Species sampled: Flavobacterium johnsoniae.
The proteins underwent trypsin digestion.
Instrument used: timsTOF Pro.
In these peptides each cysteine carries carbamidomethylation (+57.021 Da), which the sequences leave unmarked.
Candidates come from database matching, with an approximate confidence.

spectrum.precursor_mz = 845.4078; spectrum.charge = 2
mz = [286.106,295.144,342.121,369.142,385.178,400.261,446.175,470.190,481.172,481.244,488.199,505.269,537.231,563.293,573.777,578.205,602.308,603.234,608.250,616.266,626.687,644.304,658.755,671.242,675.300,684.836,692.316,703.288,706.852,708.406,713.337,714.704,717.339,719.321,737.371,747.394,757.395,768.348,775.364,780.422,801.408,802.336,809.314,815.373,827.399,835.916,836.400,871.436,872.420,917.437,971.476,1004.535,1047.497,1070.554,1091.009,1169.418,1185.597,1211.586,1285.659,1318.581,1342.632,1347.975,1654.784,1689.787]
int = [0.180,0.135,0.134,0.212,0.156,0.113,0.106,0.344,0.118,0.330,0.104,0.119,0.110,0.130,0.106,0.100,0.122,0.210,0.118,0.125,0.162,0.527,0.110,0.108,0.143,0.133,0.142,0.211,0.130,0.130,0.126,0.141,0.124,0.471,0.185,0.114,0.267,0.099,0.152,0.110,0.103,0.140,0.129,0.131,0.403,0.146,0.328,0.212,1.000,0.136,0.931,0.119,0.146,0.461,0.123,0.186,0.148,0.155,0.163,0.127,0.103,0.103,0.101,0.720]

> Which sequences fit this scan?
1. SESTTNVVN[Deamidated]IYGNYK | confident

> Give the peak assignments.
481.244: y(4) | 644.304: y(5) +Y | 757.395: y(6) +I | 872.420: y(7) +N[Deamidated] | 971.476: y(8) +V | 1070.554: y(9) +V | 1285.659: y(11) +TN | 737.371: y(13)^2 +ST | 719.321: b(7) | 684.836: y(12)-H2O^2 | 286.106: b(3)-H2O | 488.199: b(5)-H2O | 603.234: b(6)-NH3 | 836.400: precursor-H2O^2

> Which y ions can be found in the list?
y4, y5, y6, y7, y8, y9, y11 and y13.

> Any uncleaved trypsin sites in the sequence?
None were missed.

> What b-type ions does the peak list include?
b7.